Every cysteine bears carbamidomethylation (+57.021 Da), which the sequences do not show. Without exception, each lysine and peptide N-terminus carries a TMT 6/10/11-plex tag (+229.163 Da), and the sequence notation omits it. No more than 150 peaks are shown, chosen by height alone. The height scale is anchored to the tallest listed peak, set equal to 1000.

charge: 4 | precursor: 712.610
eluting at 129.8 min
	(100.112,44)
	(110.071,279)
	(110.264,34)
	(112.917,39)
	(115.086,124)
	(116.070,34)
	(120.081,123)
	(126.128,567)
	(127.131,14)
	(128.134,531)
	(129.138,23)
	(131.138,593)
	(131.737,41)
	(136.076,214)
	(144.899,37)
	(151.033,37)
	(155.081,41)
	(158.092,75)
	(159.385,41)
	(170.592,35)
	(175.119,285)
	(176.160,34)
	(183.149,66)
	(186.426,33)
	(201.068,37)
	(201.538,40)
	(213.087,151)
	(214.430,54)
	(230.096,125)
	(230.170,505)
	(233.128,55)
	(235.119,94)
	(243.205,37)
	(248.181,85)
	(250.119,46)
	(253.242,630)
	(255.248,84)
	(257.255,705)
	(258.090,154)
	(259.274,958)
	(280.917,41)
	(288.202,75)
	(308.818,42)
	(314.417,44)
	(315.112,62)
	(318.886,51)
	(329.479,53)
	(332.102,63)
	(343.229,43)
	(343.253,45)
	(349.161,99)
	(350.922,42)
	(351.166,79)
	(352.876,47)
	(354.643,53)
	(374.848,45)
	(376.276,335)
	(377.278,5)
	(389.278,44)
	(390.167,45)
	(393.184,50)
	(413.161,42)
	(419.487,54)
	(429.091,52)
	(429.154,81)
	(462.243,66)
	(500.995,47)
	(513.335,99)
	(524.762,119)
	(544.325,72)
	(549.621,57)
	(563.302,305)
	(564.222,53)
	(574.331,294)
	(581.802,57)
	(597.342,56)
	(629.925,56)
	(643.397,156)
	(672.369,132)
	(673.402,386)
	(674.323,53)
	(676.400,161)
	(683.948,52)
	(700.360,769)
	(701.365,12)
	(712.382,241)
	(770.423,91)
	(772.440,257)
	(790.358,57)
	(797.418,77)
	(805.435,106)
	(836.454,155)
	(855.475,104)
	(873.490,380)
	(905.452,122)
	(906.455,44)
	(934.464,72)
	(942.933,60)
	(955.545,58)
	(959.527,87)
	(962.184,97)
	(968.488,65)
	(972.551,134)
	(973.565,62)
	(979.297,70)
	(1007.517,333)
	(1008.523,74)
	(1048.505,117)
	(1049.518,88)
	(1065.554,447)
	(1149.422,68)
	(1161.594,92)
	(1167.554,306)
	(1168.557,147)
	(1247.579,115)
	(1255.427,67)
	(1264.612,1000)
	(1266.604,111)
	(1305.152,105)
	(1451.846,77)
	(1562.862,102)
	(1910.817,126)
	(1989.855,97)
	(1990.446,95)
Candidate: FGEHPHNIPDPLPCGNYVASQLR [almost certain]
Modifications: only the fixed ones
Calculated monoisotopic mass: 2846.4125 Da
Share of listed intensity explained: 47%
Cleavages seen: 14 of 22
Protein: Uncharacterized protein (MGAL_10B033650, A0A8B6G177)
Protein positions: 9-31
Taxon: Mytilus galloprovincialis
Measured neutral mass: 2846.411 Da
Ions assigned: 1264.612 y11, 700.360 b4, 131.138 tag reporter, 126.128 tag reporter, 128.134 tag reporter, 230.170 whole tag, 673.402 y6, 1007.517 y9, 1167.554 y10, 563.302 b3, 574.331 y5, 175.119 y1, 110.071 immonium H, 136.076 immonium Y, 836.454 y7, 1168.557 y10 M+1, 672.369 a4, 120.081 immonium F, 524.762 b7++, 1048.505 b7, 1247.579 y11-NH3, 349.161 internal PHN, 1161.594 b8, 1049.518 b7 M+1, 429.154 internal PCGN, 797.418 b5, 288.202 y2, 158.092 y1-NH3, 1008.523 y9 M+1, 934.464 b6, 462.243 internal PHNI, 332.102 internal CGN, 315.112 internal PCG, 674.323 internal PHNIPD, 129.138 tag reporter, 127.131 tag reporter, 701.365 b4 M+1
Probably co-isolated: LNSVETVVPYEYHK (3+, m/z 712.73): 376.276 y1, 513.335 y2, 544.325 b3, 643.397 b4, 676.400 y3, 772.440 b5, 805.435 y4, 873.490 b6, 972.551 b7, 1065.554 y6

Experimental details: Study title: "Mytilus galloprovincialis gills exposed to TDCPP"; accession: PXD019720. This sample is of Mytilus galloprovincialis origin. Experimental condition: run type: fraction series; material: gills; mixed conditions: control, solvent control (acetone) and TDCPP 10 µg/L at 7 and 28 days; extract: high pH reversed-phase peptide fraction; fraction: fraction 5. Digestion was done with trypsin. The measurements were made on LTQ Orbitrap Elite.